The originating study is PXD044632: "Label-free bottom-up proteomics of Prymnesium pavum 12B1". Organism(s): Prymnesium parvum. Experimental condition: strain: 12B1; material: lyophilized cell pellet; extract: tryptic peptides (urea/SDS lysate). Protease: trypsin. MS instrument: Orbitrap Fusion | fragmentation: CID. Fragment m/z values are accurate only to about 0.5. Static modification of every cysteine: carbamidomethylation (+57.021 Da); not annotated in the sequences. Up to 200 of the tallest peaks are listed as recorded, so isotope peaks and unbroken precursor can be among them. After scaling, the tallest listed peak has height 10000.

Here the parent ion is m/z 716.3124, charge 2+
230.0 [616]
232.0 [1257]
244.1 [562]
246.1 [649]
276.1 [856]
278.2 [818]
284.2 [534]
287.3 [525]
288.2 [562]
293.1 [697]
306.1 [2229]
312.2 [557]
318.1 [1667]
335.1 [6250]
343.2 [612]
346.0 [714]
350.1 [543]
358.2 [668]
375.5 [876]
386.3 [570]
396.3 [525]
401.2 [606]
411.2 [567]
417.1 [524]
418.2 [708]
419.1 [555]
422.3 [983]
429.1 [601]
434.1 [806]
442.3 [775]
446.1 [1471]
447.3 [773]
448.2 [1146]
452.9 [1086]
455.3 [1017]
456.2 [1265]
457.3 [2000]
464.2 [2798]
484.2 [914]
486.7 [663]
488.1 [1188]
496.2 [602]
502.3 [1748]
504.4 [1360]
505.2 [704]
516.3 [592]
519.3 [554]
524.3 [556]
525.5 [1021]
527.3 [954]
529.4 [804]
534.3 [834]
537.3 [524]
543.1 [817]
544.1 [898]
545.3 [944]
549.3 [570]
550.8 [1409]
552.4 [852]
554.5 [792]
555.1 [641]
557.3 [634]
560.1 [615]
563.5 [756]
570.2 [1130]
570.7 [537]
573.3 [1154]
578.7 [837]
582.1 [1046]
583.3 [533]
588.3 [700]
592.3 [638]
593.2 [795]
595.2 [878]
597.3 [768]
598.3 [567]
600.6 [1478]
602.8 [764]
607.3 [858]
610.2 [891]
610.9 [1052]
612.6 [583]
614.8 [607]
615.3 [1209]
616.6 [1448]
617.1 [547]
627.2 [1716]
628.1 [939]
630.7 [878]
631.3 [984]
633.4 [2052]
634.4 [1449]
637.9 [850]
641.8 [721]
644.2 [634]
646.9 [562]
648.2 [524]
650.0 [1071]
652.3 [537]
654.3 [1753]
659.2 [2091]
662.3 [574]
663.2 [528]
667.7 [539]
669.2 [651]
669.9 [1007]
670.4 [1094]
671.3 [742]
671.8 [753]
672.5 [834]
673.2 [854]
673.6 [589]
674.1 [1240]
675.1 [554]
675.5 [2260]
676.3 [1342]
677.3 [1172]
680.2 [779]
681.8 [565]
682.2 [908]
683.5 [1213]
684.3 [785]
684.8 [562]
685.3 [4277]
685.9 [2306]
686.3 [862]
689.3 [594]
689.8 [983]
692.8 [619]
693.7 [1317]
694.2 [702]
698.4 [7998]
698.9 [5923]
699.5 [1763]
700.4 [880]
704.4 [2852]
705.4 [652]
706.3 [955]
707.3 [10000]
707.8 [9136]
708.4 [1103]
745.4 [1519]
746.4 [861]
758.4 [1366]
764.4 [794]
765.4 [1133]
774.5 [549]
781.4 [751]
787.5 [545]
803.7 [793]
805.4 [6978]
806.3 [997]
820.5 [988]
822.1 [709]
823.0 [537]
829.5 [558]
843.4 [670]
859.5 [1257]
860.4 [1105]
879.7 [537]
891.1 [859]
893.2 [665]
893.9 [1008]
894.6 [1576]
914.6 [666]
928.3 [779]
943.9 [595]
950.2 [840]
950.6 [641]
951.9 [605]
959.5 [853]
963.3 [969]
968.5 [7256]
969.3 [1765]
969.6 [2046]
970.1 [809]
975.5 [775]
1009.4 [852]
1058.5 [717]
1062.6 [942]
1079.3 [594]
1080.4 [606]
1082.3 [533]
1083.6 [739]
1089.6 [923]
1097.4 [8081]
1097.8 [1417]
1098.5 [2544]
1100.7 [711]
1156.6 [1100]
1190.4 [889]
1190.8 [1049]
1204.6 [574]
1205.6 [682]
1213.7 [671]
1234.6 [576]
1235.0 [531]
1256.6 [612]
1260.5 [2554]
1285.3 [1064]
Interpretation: NGYEYTAEEVEK
How sure: very strong
Next best: none in contention
Modified residues: none; Calculated mass: 1430.6202 Da; Precursor mass error: -6.9 ppm; Cleavages seen: 8 of 11; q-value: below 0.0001; Protein: Plus3 domain-containing protein (AB1Y20_003539, A0AB34J7F7); Protein positions: 328-339; Organism: Prymnesium parvum; Residues the ladder does not order: N1-G2, E9-V10, E11-K12
Fragment assignments: {"276.1": "y2", "504.4": "y4", "633.4": "y5", "704.4": "y6", "805.4": "y7", "968.5": "y8", "1097.4": "y9", "1260.5": "y10", "335.1": "b3", "464.2": "b4", "627.2": "b5", "928.3": "b8", "358.2": "y3-17", "615.3": "y5-18", "318.1": "b3-17", "446.1": "b4-18", "610.2": "b5-17", "781.4": "b7-18", "707.3": "precursor-18(2+)", "628.1": "b5 13C", "705.4": "y6 13C", "806.3": "y7 13C"}